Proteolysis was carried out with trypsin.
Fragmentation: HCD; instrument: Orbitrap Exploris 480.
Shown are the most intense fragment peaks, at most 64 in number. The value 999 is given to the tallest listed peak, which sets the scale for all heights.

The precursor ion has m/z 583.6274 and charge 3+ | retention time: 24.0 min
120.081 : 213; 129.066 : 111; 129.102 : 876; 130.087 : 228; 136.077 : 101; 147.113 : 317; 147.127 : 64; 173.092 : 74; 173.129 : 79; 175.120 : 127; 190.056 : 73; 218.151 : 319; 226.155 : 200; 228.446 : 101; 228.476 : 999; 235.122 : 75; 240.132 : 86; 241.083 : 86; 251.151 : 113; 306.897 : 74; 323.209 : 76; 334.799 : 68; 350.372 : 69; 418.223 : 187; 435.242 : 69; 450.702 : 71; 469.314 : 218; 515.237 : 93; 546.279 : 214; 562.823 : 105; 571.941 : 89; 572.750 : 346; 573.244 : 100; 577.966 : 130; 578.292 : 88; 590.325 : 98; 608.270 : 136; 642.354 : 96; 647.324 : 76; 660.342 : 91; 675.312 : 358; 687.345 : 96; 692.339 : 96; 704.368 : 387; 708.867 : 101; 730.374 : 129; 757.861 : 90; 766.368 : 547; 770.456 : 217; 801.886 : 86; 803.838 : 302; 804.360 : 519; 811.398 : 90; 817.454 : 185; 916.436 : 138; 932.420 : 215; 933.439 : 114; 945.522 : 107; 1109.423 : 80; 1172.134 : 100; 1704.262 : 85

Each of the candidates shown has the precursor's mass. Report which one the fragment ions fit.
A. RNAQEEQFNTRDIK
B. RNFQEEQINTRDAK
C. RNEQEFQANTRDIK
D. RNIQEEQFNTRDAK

Choice B (RNFQEEQINTRDAK). Ion types: b and y; matched: 3 for A, 14 for B, 7 for C and 7 for D.

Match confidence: 99%
Ion assignments: 120.08 = imm F, 129.10 = y1-H2O, 130.09 = y1-NH3, 136.08 = b2^2+, 147.11 = y1, 218.15 = y2, 418.22 = b3, 546.28 = b4, 590.33 = y5, 647.32 = a5, 675.31 = b5, 687.35 = y6-NH3, 704.37 = y6, 757.86 = b12-NH3^2+, 766.37 = b12^2+, 801.89 = b13^2+, 804.36 = b6, 817.45 = y7, 932.42 = b7, 945.52 = y8